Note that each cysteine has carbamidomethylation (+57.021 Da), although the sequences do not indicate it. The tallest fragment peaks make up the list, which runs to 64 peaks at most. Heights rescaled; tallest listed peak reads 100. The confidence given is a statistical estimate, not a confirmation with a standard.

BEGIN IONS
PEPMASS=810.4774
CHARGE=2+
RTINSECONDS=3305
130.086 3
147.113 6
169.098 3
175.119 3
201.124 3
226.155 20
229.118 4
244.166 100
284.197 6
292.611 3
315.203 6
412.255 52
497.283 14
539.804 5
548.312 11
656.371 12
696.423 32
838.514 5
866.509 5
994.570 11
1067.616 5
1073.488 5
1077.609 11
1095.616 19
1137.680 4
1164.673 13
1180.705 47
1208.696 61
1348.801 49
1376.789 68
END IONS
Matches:
  LDVTARPIQTLPAPK, probability 0.99
Chemical formula: C73H126N20O21; Monoisotopic mass: 1618.9406 Da; Intensity explained: 91%; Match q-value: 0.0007
Assigned peaks: 244.166: y2 | 1376.789: b13 | 1208.696: b11 | 412.255: y4 | 1348.801: a13 | 1180.705: a11 | 696.423: y13^2 | 226.155: y2-H2O | 1095.616: b10 | 656.371: b6 | 1077.609: b10-H2O | 548.312: b10^2 | 994.570: b9 | 147.113: y1 | 315.203: y3 | 838.514: a8 | 1067.616: a10 | 866.509: b8 | 229.118: b2 | 130.086: y1-NH3 | 169.098: internal PA | 201.124: a2

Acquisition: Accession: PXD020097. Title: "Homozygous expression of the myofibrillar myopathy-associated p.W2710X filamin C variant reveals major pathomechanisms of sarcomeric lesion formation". The analysed material came from Mus musculus. Laser microdissection of type I and II soleus fiber sarcoplasm; formic acid lysis, reduction/alkylation, tryptic digestion; ~200 ng peptides on UltiMate 3000 nano LC coupled to Q Exactive, label-free DDA; Mascot search, spectral counting. Conditions of this sample: material: soleus muscle fiber sarcoplasm, laser-microdissected; extract: tryptic digest. Enzymatic digestion was performed using trypsin. For these measurements the instrument was Q Exactive.